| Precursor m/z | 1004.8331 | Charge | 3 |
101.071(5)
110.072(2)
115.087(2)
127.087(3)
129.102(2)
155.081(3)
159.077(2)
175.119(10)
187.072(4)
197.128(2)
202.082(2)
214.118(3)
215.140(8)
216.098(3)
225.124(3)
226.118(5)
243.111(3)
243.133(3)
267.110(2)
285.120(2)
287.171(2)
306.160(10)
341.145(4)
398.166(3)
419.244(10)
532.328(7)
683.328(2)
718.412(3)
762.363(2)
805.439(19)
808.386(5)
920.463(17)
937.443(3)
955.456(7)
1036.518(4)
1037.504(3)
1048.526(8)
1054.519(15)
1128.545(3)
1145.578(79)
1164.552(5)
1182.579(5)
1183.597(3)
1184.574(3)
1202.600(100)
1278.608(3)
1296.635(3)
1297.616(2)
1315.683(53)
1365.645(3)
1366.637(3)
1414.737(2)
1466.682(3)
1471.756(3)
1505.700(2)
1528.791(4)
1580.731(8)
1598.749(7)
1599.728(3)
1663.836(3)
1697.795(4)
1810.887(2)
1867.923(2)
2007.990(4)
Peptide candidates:
1. ELGEELHFVQNSTGGVLGPQDSWLLMR (99%)
Error: -1.2 ppm | Matched intensity: 93% | Cleavages seen: 20 of 26 | Protein: Cystathionine gamma-lyase (mccB, O05394) | Position in protein: 214-240 | Taxon: Bacillus subtilis | Observed mass: 3011.477 Da
Identified fragments:
- 101.071: imm Q
- 110.072: imm H
- 127.087: int. GP-CO
- 155.081: int. GP
- 159.077: int. TG
- 175.119: y1
- 187.072: int. GE
- 202.082: int. NS
- 214.118: int. GGV
- 215.140: a2
- 216.098: int. TGG
- 225.124: b2-H2O
- 226.118: int. PQ
- 243.111: int. QN
- 243.133: b2
- 306.160: y2
- 341.145: int. PQD
- 398.166: int. GPQD
- 419.244: y3
- 532.328: y4
- 683.328: b12-H2O++
- 718.412: y5
- 762.363: b14-H2O++
- 805.439: y6
- 808.386: b7
- 920.463: y7
- 937.443: b8-H2O
- 955.456: b8
- 1036.518: b9-H2O
- 1048.526: y8
- 1054.519: b9
- 1128.545: y9-NH3
- 1145.578: y9
- 1182.579: b10
- 1184.574: y10-H2O
- 1202.600: y10
- 1278.608: b11-H2O
- 1296.635: b11
- 1297.616: b24++
- 1315.683: y11
- 1365.645: b12-H2O
- 1366.637: b12-NH3
- 1414.737: y12
- 1466.682: b13-H2O
- 1471.756: y13
- 1528.791: y14
- 1580.731: b15-H2O
- 1598.749: b15
- 1697.795: b16
- 1810.887: b17
- 1867.923: b18

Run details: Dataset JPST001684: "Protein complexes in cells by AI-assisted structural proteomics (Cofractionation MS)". Species: Bacillus subtilis subsp. subtilis str. 168. The digest was prepared with trypsin. Spectra from Q Exactive.